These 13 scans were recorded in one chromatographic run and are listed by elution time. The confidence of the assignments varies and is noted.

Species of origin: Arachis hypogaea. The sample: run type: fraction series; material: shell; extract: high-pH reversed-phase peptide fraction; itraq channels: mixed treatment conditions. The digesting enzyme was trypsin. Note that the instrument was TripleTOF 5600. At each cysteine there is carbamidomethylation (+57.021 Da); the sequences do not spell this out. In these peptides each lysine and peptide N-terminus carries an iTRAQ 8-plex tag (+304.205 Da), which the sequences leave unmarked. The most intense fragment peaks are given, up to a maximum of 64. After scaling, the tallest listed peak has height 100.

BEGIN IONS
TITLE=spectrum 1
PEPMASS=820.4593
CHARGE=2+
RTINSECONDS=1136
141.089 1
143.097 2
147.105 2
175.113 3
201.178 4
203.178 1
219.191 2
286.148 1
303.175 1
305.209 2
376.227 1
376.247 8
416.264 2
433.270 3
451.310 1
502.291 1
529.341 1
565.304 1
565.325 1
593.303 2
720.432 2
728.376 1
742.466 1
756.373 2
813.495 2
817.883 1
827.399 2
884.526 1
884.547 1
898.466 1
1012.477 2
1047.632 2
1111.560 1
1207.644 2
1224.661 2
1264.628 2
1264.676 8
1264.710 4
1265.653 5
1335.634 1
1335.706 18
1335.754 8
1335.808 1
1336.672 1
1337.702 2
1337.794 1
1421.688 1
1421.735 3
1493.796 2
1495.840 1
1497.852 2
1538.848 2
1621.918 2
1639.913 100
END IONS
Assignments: 376.247 b1+, 433.270 b2+, 1207.644 y10+, 813.495 y7+, 1337.702 b10+, 827.399 b5+, 1012.477 b7+, 305.209 cleaved tag, 1264.628 y11+, 756.373 b4+, 416.264 y3+, 593.303 b3+, 1111.560 b8+, 286.148 y2-NH3+, 884.526 y8+, 742.466 y6+, 303.175 y2+, 529.341 y4+, 565.304 a3+
Candidate: AGCYAANVIIQR
Posterior probability: 99%
Competing matches: none
Mods: only the fixed ones | Precursor error: +13.5 ppm | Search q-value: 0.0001 | Stretches of unproven order: Q11-R12

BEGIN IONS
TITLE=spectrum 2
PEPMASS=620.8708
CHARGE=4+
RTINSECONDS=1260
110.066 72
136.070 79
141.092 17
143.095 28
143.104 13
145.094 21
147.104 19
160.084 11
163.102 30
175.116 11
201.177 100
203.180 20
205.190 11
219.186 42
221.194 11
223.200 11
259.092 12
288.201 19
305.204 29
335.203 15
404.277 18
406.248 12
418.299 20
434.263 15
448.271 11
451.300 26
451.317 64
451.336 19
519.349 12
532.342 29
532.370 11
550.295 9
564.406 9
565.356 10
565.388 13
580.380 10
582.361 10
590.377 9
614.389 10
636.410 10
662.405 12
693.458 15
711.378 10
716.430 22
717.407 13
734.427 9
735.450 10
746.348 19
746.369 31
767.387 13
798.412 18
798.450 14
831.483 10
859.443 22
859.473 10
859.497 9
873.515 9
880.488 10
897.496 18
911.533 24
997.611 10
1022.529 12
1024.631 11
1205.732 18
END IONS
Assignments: 451.317 y1+, 532.342 b2+, 911.533 b5+, 404.277 b1+, 693.458 y3+, 335.203 b3++, 798.450 b4+
Candidate: VQHELLVTHANQLLEK
Posterior probability: 90%
Competing matches: none
Mods: only the fixed ones | Precursor error: +6.8 ppm | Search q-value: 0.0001 | Stretches of unproven order: L6-L13, L14-E15

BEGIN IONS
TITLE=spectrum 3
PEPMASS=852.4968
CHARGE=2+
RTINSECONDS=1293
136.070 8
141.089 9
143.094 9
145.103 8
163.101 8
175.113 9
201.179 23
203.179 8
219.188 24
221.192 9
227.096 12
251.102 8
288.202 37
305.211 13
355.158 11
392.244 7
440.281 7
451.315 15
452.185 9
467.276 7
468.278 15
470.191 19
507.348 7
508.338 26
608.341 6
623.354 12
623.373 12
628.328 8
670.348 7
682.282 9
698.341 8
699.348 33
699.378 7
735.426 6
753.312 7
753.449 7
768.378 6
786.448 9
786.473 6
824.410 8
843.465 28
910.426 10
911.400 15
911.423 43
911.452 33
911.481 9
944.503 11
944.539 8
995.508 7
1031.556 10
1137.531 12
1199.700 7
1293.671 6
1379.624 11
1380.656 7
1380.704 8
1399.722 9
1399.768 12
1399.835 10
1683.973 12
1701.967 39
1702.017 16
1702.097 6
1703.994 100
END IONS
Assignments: 843.465 parent-H2O++, 451.315 y1+, 305.211 cleaved tag, 392.244 b1+, 735.426 b4+
Candidate: SITEEEFLK
Posterior probability: 60%
Competing matches: SPLSATATASPLQR (5%)
Another sequence also explains some of the peaks.

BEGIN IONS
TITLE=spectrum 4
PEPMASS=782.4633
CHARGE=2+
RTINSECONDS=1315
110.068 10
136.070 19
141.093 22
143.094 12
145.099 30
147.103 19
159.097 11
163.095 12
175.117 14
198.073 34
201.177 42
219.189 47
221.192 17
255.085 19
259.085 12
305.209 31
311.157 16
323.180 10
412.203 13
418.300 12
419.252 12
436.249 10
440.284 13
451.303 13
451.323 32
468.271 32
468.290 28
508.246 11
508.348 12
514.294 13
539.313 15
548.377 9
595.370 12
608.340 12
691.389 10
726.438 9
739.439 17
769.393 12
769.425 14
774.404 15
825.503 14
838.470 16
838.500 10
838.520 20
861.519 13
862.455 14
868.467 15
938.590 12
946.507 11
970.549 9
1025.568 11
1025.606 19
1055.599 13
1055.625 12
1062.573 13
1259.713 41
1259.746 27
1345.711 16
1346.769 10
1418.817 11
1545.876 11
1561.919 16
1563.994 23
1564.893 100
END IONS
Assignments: 451.323 y1+, 468.271 b1+, 1025.606 y7+, 739.439 b4+, 539.313 b2+, 440.284 a1+, 608.340 b3-H2O+, 508.348 y2+, 595.370 y3+, 838.500 b5+
Candidate: YASLVMSGK
Posterior probability: 90%
Competing matches: none
Mods: only the fixed ones | Precursor error: +10.8 ppm | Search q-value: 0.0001 | Stretches of unproven order: S3-L4

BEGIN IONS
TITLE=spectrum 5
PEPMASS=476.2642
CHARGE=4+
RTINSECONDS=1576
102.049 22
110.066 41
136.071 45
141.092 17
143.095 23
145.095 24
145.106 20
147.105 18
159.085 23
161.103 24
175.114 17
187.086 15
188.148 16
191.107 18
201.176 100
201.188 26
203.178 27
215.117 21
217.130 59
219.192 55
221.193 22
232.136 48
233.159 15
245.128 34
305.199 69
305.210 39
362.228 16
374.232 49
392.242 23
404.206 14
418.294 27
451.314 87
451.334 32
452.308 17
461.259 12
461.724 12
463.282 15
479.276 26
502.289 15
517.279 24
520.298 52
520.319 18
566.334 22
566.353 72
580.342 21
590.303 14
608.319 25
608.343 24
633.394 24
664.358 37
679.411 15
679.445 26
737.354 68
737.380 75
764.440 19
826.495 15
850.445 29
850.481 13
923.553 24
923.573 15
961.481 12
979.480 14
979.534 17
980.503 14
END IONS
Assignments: 451.314 y1+, 566.353 y2+, 737.354 b4+, 305.210 cleaved tag, 850.445 b5+, 479.276 b2+, 608.319 b3+, 923.553 y5+, 392.242 b1+, 826.495 y4+, 590.303 b3-H2O+, 979.480 b6+, 961.481 b6-H2O+, 461.259 b2-H2O+
Candidate: SSEELEPFLDK
Posterior probability: 99%
Competing matches: none
Mods: only the fixed ones | Precursor error: +1.8 ppm | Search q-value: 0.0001 | Organism: Arachis hypogaea | Stretches of unproven order: F8-L9

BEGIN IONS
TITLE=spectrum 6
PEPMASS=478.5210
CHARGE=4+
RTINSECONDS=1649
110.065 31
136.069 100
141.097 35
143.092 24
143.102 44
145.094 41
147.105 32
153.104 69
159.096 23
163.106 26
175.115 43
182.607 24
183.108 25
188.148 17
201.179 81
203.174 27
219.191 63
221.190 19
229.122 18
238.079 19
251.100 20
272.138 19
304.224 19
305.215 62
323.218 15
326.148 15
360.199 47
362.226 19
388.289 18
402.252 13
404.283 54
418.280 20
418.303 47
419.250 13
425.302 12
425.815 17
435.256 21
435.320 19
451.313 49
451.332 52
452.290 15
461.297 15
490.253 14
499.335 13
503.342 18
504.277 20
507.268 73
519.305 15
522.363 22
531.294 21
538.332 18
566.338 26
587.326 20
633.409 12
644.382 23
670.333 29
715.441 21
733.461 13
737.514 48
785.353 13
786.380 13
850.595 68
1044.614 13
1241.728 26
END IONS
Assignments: 507.268 y4+, 850.595 b2+, 305.215 cleaved tag, 418.303 b1+, 360.199 y3+, 670.333 y5+, 1241.728 b5+, 272.138 y2-NH3+, 785.353 y6+, 499.335 b3++
Candidate: LKFEDYFANR
Posterior probability: 99%
Competing matches: none
Mods: only the fixed ones | Precursor error: +2.0 ppm | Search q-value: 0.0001 | Stretches of unproven order: A8-R10

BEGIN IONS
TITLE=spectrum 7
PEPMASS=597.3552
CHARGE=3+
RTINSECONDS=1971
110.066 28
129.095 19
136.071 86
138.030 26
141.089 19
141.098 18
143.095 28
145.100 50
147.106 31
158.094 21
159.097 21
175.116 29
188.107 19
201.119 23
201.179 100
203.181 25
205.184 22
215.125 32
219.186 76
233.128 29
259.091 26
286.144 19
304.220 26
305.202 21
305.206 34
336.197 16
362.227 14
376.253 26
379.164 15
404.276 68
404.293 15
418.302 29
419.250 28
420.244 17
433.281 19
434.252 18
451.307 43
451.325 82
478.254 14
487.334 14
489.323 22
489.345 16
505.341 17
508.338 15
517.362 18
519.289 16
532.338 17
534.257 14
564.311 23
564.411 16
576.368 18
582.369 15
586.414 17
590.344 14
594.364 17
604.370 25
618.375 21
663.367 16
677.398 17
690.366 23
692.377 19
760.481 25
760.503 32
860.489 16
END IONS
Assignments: 451.325 y1+, 404.276 b1+, 760.481 b5+, 517.362 b2+, 582.369 y2+
Candidate: VLSVGLDGYMK
Posterior probability: 90%
Competing matches: none
Mods: only the fixed ones | Precursor error: +9.4 ppm | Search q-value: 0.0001 | Stretches of unproven order: S3-G5, L6-Y9

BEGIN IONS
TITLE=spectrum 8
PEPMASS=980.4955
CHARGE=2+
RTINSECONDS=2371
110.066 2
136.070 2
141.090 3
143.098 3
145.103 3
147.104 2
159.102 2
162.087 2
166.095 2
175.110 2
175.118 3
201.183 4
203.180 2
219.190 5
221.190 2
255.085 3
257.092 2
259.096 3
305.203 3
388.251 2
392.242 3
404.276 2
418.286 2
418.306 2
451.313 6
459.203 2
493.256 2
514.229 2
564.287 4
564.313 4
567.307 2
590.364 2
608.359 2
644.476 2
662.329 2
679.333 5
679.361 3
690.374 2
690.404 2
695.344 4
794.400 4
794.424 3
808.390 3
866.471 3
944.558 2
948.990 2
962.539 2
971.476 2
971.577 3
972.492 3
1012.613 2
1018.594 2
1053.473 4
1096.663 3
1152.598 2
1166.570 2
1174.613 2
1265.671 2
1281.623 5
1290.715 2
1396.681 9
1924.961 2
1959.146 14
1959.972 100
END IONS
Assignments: 1281.623 b9+, 679.333 y5+, 1053.473 y8+, 695.344 b4+, 794.400 b5+, 564.287 b3+, 392.242 b1+, 175.118 y1+, 971.476 parent-H2O++, 493.256 y4+
Candidate: SGDMVINMEWGNFR
Posterior probability: 90%
Competing matches: none
Mods: only the fixed ones | Precursor error: +24.4 ppm | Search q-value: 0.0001 | Stretches of unproven order: G2-D3, N7-E9, G11-F13

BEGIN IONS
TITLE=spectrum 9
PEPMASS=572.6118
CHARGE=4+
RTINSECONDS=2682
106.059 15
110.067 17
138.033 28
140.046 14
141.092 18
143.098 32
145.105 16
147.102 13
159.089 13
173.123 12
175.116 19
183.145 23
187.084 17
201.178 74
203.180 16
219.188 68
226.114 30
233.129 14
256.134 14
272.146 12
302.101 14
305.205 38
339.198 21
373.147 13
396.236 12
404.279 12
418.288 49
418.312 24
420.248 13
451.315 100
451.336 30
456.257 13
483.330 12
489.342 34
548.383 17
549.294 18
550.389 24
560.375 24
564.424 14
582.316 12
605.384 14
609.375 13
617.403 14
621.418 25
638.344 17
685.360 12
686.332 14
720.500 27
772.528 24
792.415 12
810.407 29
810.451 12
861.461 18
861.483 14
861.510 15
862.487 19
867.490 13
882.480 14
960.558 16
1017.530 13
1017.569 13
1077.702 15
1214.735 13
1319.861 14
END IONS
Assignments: 451.315 y1+, 418.288 b1+, 489.342 b2+, 720.500 y4+, 621.418 y3+, 550.389 y2+, 560.375 b3+, 861.461 b6+, 302.101 GED internal, 617.403 b4+, 1017.569 b8+
Candidate: IAAGEDVGPLAGVLVAVK
Posterior probability: 99%
Competing matches: none
Mods: only the fixed ones | Precursor error: +17.8 ppm | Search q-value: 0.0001 | Organism: Arachis hypogaea | Stretches of unproven order: E5-D6, V7-G8, P9-L14

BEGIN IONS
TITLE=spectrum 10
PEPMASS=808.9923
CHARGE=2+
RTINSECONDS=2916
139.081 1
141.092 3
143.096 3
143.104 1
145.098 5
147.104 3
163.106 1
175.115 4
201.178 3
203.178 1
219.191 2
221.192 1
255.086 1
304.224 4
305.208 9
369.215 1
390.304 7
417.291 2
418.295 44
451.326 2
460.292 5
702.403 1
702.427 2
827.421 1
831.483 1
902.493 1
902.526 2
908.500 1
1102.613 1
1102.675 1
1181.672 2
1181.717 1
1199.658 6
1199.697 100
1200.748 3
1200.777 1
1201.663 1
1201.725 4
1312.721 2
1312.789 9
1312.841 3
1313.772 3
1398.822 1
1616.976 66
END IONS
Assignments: 418.295 b1+, 390.304 a1+, 1199.658 y11+, 460.292 y4+, 1181.672 y11-H2O+, 702.403 y6+, 902.493 y8+, 369.215 PSLA internal, 1102.613 y10+
Candidate: IPSLAELESVVR
Posterior probability: 90%
Competing matches: none
Mods: only the fixed ones | Precursor error: +15.4 ppm | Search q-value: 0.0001 | Organism: Arachis hypogaea | Stretches of unproven order: S3-L4, A5-E6, L7-E8, S9-R12

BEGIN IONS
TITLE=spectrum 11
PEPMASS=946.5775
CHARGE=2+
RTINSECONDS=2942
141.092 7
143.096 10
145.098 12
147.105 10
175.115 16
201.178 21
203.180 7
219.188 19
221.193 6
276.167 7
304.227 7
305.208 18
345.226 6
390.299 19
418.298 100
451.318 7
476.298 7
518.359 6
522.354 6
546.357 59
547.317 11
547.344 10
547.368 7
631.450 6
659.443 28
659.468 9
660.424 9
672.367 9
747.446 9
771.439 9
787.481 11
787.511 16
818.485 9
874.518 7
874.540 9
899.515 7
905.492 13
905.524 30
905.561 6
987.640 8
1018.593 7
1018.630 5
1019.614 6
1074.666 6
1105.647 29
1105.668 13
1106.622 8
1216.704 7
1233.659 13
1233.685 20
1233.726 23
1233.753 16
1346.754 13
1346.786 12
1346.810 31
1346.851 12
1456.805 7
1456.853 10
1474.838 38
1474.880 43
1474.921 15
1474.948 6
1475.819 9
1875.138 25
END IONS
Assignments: 418.298 b1+, 546.357 b2+, 1474.838 y14+, 659.443 b3+, 1233.685 y12+, 390.299 a1+, 787.511 b4+, 1346.754 y13+, 905.492 y9+, 547.317 y5+, 818.485 y8+, 874.540 b5+, 747.446 y7+, 1018.593 y10+, 1456.805 y14-H2O+, 276.167 y2+, 518.359 a2+, 631.450 a3+, 1074.666 b7+
Candidate: LQLQSISASLASLTR
Posterior probability: 99%
Competing matches: none
Mods: only the fixed ones | Precursor error: +19.0 ppm | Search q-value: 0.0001 | Stretches of unproven order: S9-L10, A11-L13, T14-R15

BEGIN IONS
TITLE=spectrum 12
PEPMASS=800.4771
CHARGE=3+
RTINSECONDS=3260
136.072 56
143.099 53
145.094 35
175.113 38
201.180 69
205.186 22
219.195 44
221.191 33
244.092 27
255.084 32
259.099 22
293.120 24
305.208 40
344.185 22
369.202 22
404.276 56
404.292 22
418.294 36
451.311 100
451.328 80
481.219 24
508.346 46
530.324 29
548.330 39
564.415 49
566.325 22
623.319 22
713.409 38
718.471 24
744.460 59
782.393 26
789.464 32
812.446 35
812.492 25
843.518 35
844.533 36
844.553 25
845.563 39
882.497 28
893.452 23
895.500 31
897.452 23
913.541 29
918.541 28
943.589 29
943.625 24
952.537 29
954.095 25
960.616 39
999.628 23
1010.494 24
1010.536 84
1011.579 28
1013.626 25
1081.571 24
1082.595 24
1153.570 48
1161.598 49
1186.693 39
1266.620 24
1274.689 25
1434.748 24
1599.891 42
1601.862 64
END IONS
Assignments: 451.311 y1+, 404.276 b1+, 1161.598 b8+, 789.464 y11-NH3++, 895.500 y5-H2O+, 913.541 y5+, 1274.689 b9+
Candidate: VATDNINELLVSFDLK
Posterior probability: 60%
Competing matches: none

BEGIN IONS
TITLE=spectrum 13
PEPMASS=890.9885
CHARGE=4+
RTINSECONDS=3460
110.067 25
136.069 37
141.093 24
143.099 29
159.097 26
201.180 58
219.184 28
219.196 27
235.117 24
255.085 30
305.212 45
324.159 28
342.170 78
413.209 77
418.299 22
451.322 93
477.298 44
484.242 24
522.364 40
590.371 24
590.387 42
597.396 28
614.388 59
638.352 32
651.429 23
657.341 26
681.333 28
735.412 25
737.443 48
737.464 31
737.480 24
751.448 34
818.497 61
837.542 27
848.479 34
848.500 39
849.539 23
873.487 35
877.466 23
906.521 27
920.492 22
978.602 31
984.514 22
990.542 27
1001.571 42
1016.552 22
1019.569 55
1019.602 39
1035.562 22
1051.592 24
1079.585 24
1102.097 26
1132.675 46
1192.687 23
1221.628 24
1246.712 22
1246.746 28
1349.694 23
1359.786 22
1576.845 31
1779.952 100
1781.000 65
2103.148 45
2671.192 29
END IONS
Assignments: 451.322 y1+, 818.497 b5+, 614.388 y2+, 1019.569 b7+, 1132.675 b8+, 477.298 b2+, 590.387 b3+, 1001.571 b7-H2O+, 848.500 y4+, 751.448 y3+, 1359.786 b10+, 1246.712 b9+
Candidate: ATILDSNLNIVANELVHFDSELPHYK
Posterior probability: 90%
Competing matches: none
Mods: only the fixed ones | Precursor error: +3.2 ppm | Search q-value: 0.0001 | Stretches of unproven order: A1-T2, L4-D5, S6-N7, V11-L22